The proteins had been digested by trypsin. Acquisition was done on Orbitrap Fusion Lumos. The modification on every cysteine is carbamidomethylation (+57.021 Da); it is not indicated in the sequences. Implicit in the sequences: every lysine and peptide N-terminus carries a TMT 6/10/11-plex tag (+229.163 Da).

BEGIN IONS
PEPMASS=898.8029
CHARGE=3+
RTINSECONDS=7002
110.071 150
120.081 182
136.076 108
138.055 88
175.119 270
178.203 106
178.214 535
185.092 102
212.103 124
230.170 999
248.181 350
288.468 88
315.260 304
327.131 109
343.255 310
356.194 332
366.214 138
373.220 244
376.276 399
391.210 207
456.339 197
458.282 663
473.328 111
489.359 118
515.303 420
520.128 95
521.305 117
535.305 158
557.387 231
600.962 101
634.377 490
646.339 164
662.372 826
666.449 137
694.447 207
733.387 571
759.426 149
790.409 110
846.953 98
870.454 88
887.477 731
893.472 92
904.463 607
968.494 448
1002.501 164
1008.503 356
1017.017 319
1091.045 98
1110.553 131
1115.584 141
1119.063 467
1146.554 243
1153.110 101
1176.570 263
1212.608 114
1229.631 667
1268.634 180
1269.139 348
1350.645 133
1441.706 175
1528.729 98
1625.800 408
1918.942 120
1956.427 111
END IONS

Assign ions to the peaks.
230.170 whole tag | 662.372 b(4) | 887.477 y(7) | 1229.631 y(10) | 458.282 b(2) | 904.463 b(15)++ | 733.387 b(12)++ | 634.377 a(4) | 1119.063 y(20)++ | 968.494 b(16)++ | 515.303 b(3) | 1625.800 y(14) | 1008.503 y(18)-NH3++ | 356.194 y(3)-NH3 | 1017.017 y(18)++ | 343.255 b(1) | 315.260 a(1) | 175.119 y(1) | 1176.570 y(21)++ | 373.220 y(3) | 120.081 imm F | 1441.706 y(12) | 1002.501 y(8) | 646.339 y(5) | 535.305 b(8)++ | 759.426 b(5) | 1115.584 y(9) | 1110.553 y(20)-NH3++ | 1918.942 b(16)-NH3 | 1212.608 y(10)-NH3 | 790.409 b(13)++ | 327.131 PDN internal | 185.092 PS internal | 846.953 b(14)++ | 870.454 y(7)-NH3

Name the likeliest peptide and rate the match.
LDGFPPGRPSPDNLDQICLPTR
Match confidence: high
Other possibilities: none in contention

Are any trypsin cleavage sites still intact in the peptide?
Missed cleavages: none.

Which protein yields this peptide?
Extracellular matrix protein 1 (ECM1, A0ABI7ZTE5), residues 152 to 173.

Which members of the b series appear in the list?
b1, b2, b3, b4, b5, b8, b12, b13, b14, b15 and b16.